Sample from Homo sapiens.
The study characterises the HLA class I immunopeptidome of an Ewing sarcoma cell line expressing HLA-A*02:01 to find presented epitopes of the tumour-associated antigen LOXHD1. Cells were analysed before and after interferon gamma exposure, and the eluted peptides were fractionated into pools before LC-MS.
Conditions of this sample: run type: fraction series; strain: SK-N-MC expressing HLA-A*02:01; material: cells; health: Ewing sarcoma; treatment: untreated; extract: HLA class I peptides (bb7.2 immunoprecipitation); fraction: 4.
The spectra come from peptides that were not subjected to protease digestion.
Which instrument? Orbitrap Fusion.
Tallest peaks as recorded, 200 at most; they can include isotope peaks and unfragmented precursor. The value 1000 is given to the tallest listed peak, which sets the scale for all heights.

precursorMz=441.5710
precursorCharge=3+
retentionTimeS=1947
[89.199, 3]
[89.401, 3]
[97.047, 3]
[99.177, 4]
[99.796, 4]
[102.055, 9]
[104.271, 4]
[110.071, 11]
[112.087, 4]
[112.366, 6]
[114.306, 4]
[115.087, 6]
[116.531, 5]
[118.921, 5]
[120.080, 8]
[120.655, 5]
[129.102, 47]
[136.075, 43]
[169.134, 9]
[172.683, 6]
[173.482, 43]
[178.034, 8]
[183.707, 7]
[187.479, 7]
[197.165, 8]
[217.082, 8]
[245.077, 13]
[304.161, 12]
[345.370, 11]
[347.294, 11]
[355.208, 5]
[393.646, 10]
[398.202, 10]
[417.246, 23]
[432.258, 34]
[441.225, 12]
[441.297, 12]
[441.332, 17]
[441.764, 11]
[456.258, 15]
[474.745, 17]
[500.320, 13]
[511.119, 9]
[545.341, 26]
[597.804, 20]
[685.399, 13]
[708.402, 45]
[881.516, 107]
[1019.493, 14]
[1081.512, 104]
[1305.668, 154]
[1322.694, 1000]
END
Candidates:
  KLDEEYKERI [very high]
Mods: none | Chemical formula: C58H95N15O20 | Error: +2.6 ppm | Bond coverage: 5 of 9 | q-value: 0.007 | Order not shown by the fragments: D3-E5, E8-I10
Interpreted peaks: y3 (417.25); y4 (545.34); y5 (708.40); y8 (1081.51); y9^2 (597.80); y7-H2O^2 (474.75); parent (1322.69); Imm-E (102.06); Imm-R-NH3 (112.09); Imm-Y (136.08)